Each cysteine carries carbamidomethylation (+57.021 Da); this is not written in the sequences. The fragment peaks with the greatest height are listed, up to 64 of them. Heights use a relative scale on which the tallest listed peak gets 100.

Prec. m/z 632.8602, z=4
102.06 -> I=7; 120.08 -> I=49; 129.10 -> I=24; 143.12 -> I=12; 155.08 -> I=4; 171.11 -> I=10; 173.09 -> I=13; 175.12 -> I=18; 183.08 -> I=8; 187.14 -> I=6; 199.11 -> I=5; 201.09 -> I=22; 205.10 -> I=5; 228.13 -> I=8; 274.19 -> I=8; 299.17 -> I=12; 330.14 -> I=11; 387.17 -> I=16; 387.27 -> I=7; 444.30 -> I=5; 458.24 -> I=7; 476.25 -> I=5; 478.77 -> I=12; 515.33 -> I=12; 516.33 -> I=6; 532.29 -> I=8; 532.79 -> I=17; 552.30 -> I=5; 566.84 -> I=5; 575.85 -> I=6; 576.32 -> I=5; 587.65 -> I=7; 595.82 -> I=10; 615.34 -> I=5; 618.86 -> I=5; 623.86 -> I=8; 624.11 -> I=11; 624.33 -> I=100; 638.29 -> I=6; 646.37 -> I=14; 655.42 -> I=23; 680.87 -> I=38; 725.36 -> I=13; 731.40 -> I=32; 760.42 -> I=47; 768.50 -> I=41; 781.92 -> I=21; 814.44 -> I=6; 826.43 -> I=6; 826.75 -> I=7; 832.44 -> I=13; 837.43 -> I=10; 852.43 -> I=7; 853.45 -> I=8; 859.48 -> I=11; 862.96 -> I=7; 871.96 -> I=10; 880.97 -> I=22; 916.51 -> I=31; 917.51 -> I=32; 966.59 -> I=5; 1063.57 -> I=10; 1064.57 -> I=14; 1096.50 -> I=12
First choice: KLNLSVLPTTTIGSFPQTADLRR (0.99)
Mods: none
Formula: C112H190N32O34
Theoretical neutral mass: 2527.4122 Da
Explained intensity: 52%
Explained peaks:
ion	m/z
y11++	624.33
imm F	120.08
b7+	768.50
y12++	680.87
y13++	731.40
b6+	655.42
y16++	880.97
y14++	781.92
y1+	175.12
internal TA	173.09
y15++	832.44
internal IG-CO	143.12
y8++	478.77
y7+	859.48
internal IG	171.11
y10++	595.82
y16-H2O++	871.96
internal LN	228.13
y16+++	587.65
b11-H2O++	575.85
b9+	966.59
y3+	444.30
internal PT	199.11
y9++	552.30
internal TA-H2O	155.08
Probably co-isolated: EAFGVNMQIVR (2+, m/z 632.33): b2+ 201.09, y2+ 274.19, y4+ 515.33, y5+ 646.37, y6+ 760.42, y8+ 916.51, y9+ 1063.57

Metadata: The proteins were cleaved with trypsin. The measurements used Orbitrap Exploris 480 as the mass spectrometer and HCD for fragmentation.